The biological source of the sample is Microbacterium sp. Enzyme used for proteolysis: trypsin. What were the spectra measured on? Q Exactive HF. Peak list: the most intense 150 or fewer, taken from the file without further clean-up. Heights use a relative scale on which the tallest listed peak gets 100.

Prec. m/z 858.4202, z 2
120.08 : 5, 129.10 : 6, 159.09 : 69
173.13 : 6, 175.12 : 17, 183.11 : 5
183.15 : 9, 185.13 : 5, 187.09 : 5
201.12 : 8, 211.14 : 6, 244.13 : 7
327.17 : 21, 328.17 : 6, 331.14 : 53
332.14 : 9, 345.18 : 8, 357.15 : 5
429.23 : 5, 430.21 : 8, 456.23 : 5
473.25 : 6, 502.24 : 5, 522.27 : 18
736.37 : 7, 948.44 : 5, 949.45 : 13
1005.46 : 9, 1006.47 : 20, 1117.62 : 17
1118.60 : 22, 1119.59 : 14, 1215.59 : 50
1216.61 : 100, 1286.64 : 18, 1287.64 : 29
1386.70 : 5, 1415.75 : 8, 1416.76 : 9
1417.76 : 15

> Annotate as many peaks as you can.
120.08  Imm-F
159.09  Imm-W
175.12  y1
183.15  internal PL-CO
211.14  internal PL
331.14  b3
332.14  b3 isotope
430.21  b4
522.27  y4
736.37  y6
948.44  y8
1005.46  y9
1215.59  y11
1286.64  y12

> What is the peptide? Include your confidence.
SGWVAPLGPDVDAFER, probability 99%

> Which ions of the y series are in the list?
y1, y4, y6, y8, y9, y11 and y12.